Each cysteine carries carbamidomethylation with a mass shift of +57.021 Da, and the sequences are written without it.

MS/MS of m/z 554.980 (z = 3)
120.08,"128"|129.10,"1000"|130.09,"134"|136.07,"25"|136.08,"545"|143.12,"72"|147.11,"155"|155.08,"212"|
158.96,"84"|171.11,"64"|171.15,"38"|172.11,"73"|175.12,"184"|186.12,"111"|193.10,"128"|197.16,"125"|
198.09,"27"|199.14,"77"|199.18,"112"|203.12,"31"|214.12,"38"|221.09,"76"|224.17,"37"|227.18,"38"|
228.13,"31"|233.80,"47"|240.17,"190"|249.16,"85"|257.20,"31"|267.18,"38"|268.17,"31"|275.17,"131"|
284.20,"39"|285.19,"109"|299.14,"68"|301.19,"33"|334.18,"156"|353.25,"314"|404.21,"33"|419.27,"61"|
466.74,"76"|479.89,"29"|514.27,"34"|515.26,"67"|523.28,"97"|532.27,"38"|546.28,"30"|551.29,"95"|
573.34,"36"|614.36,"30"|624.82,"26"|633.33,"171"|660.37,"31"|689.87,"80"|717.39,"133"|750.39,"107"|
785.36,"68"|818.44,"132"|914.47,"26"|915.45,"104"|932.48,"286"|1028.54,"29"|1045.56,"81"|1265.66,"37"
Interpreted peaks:
129.10	y1-H2O
136.08	imm(Y)
932.48	y9
633.33	y12(2+)
334.18	int LGY
147.11	y1
130.09	y1-NH3
717.39	y7
818.44	y8
275.17	y3
193.10	int GY-CO
199.18	int IL-CO
186.12	int GK
285.19	b2
750.39	b14-NH3(2+)
915.45	y9-NH3
523.28	y10(2+)
1045.56	y10
689.87	y13(2+)
466.74	y9(2+)
221.09	int GY
172.11	b1
143.12	int LG-CO
171.11	int LG
284.20	int ILG
267.18	b2-H2O
227.18	int IL
532.27	y5
1265.66	y12
514.27	y5-H2O
404.21	y4
268.17	b2-NH3
228.13	int IN
660.37	y6
257.20	a2
1028.54	y10-NH3
914.47	y9-H2O
Peptide: [+43.0058]-KILGYINTGKQEGAK 99%
Calculated mass: 1661.9101 Da
Species: Homo sapiens
Neutral mass: 1661.918 Da
Residues the ladder does not order: G4-Y5, G13-A14

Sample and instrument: The biological material was derived from Homo sapiens. Sample conditions: material: lung tissue; clinical group: lung squamous cell carcinoma tumor; method: label-free LC-MS/MS, Q Exactive, basic reversed-phase fractionation; fraction: bRPLC fraction 07. Digestion was done with trypsin. Fragmentation: HCD.